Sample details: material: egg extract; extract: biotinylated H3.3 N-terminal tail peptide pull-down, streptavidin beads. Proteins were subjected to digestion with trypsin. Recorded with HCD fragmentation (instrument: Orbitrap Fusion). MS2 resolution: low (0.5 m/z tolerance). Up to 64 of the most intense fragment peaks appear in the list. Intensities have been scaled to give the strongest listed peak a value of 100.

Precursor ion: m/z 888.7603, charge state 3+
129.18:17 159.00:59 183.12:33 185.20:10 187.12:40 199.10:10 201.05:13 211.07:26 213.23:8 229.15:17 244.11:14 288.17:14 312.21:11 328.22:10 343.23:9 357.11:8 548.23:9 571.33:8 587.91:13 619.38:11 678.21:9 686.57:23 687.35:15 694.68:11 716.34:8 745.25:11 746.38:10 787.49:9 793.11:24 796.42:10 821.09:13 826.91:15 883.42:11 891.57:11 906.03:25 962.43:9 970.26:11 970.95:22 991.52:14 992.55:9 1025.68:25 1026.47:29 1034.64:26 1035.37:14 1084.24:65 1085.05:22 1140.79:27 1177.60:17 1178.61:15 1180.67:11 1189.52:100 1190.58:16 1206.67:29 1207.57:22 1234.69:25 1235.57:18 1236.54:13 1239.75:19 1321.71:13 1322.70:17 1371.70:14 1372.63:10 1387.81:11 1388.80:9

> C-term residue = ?
R, arginine.

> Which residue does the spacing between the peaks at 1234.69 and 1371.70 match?
The interval measures 137.01 and matches histidine (H), residue mass 137.06.

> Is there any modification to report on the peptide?
No reportable modification.

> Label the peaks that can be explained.
548.23 y4+
619.38 y5+
1177.60 y10+
1234.69 y11+
1371.70 y12+
686.57 y12++
906.03 y15++
1034.64 y17++
1084.24 y18++
1140.79 y19++
1239.75 y21++
826.91 y21+++
187.12 b2+
716.34 b12++
159.00 a2+
288.17 y2+ or b3+
793.11 b14-H2O++ or y20+++
1189.52 y20++ or b21++
1178.61 y10+ iso1
1235.57 y11+ iso1
1372.63 y12+ iso1

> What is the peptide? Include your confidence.
SVTPIVQEYFEHGDTNEVAEMLR 0.99

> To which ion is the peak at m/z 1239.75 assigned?
m/z 1239.75: y21++, the last 21 residues (TPIVQEYFEHGDTNEVAEMLR), charge 2+.

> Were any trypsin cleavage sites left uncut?
There are none.

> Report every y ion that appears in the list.
y4, y5, y10, y11, y12, y15, y17, y18, y19 and y21.

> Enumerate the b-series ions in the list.
b2 and b12.